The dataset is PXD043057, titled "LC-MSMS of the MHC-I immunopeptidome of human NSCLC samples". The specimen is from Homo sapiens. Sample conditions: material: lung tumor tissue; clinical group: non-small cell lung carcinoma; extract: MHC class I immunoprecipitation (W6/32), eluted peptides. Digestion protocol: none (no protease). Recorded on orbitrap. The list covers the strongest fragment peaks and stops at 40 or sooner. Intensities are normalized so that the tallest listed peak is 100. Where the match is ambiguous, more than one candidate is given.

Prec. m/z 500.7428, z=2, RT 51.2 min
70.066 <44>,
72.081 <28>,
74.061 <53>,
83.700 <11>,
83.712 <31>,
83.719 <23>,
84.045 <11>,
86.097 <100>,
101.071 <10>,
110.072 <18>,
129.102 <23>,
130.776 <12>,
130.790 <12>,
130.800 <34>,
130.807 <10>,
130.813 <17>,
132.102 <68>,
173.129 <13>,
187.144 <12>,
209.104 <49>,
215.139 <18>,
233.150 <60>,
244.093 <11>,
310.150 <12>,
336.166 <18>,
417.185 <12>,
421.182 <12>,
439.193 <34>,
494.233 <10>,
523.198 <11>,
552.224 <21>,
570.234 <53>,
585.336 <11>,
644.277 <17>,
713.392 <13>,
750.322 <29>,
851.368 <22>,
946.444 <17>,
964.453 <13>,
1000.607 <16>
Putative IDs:
#1 AHTEMPTTL 99%
Modified residues: none | Chemical formula: C42H69N11O15S | Monoisotopic mass: 999.4695 Da | Precursor error: +1.5 ppm | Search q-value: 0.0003 | Protein: Spectrin beta chain, non-erythrocytic 1 (SPTBN1, Q01082) | Measured neutral mass: 999.471 Da | Order taken from the database: A1-H2, P6-T7
Assigned peaks: y1+ = 132.102 | y2+ = 233.150 | b2+ = 209.104 | b3+ = 310.150 | b4+ = 439.193 | b5+ = 570.234 | y2-H2O+ = 215.139 | b4-H2O+ = 421.182 | b5-H2O+ = 552.224 | b7-H2O+ = 750.322 | b8-H2O+ = 851.368 | immonium P = 70.066 | immonium T = 74.061 | immonium E-H2O = 84.045 | immonium L/I = 86.097 | immonium H = 110.072